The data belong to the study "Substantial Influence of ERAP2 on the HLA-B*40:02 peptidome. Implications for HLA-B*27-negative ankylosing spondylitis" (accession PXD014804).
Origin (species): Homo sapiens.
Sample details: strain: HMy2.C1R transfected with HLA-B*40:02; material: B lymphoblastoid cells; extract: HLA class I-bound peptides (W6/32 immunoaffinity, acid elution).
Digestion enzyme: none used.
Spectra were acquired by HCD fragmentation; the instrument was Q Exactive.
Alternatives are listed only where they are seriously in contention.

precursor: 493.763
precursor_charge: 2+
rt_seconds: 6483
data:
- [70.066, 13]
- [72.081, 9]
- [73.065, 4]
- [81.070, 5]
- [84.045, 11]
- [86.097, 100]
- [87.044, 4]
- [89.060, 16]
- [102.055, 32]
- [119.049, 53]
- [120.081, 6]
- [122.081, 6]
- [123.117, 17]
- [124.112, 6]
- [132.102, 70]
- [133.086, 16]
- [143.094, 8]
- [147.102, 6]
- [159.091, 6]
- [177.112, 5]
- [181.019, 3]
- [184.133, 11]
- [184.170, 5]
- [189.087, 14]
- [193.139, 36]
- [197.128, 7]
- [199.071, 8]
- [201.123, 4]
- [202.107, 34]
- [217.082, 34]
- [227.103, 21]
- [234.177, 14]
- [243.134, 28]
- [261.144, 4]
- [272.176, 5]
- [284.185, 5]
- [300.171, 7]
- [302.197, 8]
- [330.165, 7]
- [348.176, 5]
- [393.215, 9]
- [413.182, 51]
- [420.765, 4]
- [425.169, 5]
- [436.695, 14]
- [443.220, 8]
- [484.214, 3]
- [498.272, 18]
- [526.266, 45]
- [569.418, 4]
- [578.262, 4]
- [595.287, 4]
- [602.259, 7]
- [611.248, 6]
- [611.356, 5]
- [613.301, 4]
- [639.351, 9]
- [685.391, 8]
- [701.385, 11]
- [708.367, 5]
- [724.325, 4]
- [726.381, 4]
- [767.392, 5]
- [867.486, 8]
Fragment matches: 132.102 is y_1 +L, 261.144 is y_2 +E, 348.176 is y_3 +S, 227.103 is b_2 +PE, 413.182 is b_3 +W, 526.266 is b_4 +I, 639.351 is b_5 +I, 726.381 is b_6 +S, 243.134 is y_2-H2O, 330.165 is y_3-H2O, 708.367 is b_6-H2O, 498.272 is a_4, 611.356 is a_5, 189.087 is internal SE-CO, 199.071 is internal SE-H2O, 201.123 is internal IS, 217.082 is internal SE, 272.176 is internal WI-CO, 300.171 is internal WI, 70.066 is Imm-P, 84.045 is Imm-E-H2O, 86.097 is Imm-L/I, 102.055 is Imm-E, 159.091 is Imm-W
Proposed peptides:
- PEWIISEL - very strong
Modified residues: none
Formula: C47H71N9O14
Matched intensity: 56%
Backbone bonds with an ion: 6 of 7
Source protein: Long-chain-fatty-acid--CoA ligase 5 (ACSL5, Q9ULC5)
Protein positions: 143-150
Protein's organism: Homo sapiens